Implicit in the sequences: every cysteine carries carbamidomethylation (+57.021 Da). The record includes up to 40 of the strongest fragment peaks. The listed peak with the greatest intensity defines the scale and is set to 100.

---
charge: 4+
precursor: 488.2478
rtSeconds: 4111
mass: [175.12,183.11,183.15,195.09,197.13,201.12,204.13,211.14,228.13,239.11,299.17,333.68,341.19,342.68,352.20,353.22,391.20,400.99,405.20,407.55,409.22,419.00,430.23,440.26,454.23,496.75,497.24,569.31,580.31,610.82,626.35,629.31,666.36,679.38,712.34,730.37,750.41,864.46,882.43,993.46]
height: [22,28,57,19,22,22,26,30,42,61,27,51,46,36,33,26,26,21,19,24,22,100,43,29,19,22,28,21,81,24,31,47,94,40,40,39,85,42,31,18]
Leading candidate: THIGYGTPLQDTPEVHGK (confidence 99%)
Molecular formula: C86H132N24O28; Monoisotopic mass: 1948.9643 Da; Mass error: -1.1 ppm; Explained intensity: 53%; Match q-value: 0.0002; Species: Aquifex aeolicus; Neutral mass: 1948.962 Da; Residues the ladder does not order: T1-H2, Y5-G6, P8-Q10, D11-T12, G17-K18
Interpreted peaks: 183.15 internal PL-CO, 195.09 internal HG, 204.13 y_2+, 211.14 internal PL, 239.11 b_2+, 333.68 y_6++, 341.19 y_3+, 352.20 b_3+, 391.20 internal IGYG, 405.20 b_8-H2O++, 407.55 y_11+++, 409.22 b_4+, 440.26 y_4+, 454.23 internal PLQD, 496.75 y_9-H2O++, 497.24 y_9-NH3++, 569.31 y_5+, 610.82 y_11++, 629.31 b_6+, 666.36 y_6+, 712.34 b_7-H2O+, 882.43 y_8+, 993.46 y_9-NH3+

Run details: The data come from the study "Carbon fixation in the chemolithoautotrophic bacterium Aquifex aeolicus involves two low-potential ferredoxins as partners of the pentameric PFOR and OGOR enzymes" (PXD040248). The sample comes from Aquifex aeolicus. Recorded for this sample: strain: VF5; material: cells; medium: SME mineral medium with thiosulfate under H2/CO2; time: late exponential phase; extract: total protein extract (5% SDS), S-Trap digestion. The proteins were cleaved with trypsin. Instrument used: Q Exactive. Fragmentation used: HCD.